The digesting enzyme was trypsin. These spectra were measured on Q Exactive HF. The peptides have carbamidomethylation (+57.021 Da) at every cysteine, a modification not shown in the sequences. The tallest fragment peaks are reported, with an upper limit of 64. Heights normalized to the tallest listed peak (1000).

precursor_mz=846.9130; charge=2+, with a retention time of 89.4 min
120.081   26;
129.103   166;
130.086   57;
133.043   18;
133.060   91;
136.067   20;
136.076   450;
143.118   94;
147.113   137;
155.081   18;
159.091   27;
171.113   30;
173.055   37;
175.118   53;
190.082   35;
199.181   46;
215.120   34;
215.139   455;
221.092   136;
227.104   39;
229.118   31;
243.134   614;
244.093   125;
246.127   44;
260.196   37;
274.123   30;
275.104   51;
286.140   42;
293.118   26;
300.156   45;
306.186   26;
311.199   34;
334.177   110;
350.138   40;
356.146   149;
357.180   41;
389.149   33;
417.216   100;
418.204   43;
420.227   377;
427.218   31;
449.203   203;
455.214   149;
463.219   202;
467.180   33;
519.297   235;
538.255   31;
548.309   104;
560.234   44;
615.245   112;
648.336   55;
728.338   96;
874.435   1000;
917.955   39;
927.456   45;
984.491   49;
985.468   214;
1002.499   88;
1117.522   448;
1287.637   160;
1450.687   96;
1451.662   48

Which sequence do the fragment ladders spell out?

In neutral form, the 2+ precursor at m/z 846.9130 has a mass of 1691.811 Da.

y ladder from the C-terminus, baseline water + proton = 19.018:
y1 147.113: +128.095 = K
y2 260.196: +113.083 = L/I
y3 420.227: +160.031 = C(+57.02)
y4 519.297: +99.070 = V
y5 648.336: +129.039 = E
y7 874.435: +226.099 = a gap, perhaps E + P
y8 1002.499: +128.064 = Q
y9 1117.522: +115.023 = D
y11 1287.637: +170.115 = a gap, perhaps A + V, or G + L/I
y12 1450.687: +163.050 = Y
What is left from the last y ion to MH+: 242.13 = a gap, perhaps E + L/I, or K + N

Reading the b ions from the N-terminus, with a proton (1.007) as the start:
b2 243.134: +242.127 = a gap, perhaps E + L/I, or K + N
b4 463.219: +220.085 = a gap, perhaps G + Y

From b 463.219, y 1287.637 and the neutral mass: 57.03 = G
From b 463.219, y 1117.522 and the neutral mass: 113.09 = L/I

Reading, N- to C-terminus: [242.127 Da]YGLDQ[226.099 Da]EVCLK (unresolved stretches are given as masses). I and L are not distinguished.

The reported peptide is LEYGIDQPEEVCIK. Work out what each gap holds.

The gap of 242.127 is LE, calculated 242.127.
The gap of 226.099 is PE, calculated 226.095.
Calculated mass 1691.808 Da; observed 1691.811 Da.

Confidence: 0.99
Assigned peaks: y1-H2O (129.103) | y1-NH3 (130.086) | Imm-C(cam) (133.043) | Imm-Y (136.076) | int GI-CO (143.118) | y1 (147.113) | int GI (171.113) | a2 (215.139) | int YG (221.092) | int PE (227.104) | int ID (229.118) | b2 (243.134) | int DQ (244.093) | int CI-CO (246.127) | y2 (260.196) | int CI (274.123) | int GID (286.140) | int YGI (334.177) | int PEE (356.146) | int IDQ (357.180) | int EVC (389.149) | y3 (420.227) | int YGID (449.203) | int PEEV (455.214) | b4 (463.219) | y4 (519.297) | int PEEVC (615.245) | y5 (648.336) | y7 (874.435) | y8-H2O (984.491) | y8-NH3 (985.468) | y8 (1002.499) | y9 (1117.522) | y11 (1287.637) | y12 (1450.687)